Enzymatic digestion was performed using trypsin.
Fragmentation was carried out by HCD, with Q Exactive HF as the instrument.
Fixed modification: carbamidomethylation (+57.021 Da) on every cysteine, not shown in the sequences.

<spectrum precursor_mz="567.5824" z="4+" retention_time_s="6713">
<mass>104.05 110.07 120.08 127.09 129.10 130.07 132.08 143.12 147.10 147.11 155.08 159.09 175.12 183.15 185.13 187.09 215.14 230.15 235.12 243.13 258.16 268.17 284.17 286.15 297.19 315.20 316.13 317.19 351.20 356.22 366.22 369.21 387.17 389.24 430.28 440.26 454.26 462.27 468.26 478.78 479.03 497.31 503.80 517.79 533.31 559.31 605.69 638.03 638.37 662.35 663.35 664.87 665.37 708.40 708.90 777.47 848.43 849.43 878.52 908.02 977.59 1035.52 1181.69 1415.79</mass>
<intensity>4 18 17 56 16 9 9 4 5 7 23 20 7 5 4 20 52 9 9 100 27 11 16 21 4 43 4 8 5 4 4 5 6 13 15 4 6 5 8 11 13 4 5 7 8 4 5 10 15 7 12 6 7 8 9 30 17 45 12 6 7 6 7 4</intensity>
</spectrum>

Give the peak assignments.
- 175.12: y1
- 317.19: y3
- 430.28: y4
- 284.17: y5++
- 777.47: y7
- 389.24: y7++
- 878.52: y8
- 977.59: y9
- 1181.69: y11
- 1415.79: y13
- 708.40: y13++
- 908.02: y17++
- 605.69: y17+++
- 638.03: y18+++
- 478.78: y18++++
- 243.13: b2
- 356.22: b3
- 215.14: a2
- 268.17: IPG internal
- 369.21: PGLT internal
- 497.31: PGLTK internal
- 110.07: immonium H
- 120.08: immonium F
- 479.03: y18++++ isotope
- 638.37: y18+++ isotope
- 708.90: y13++ isotope

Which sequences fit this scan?
IEIPGLTKPHGFVTPLHLAAR [99%]
Probably co-isolated: VWWEAFPAK (2+, m/z 567.29): y1 147.11, b2 286.15, y3 315.20, y4 462.27, y5 533.31, y6 662.35, y7 848.43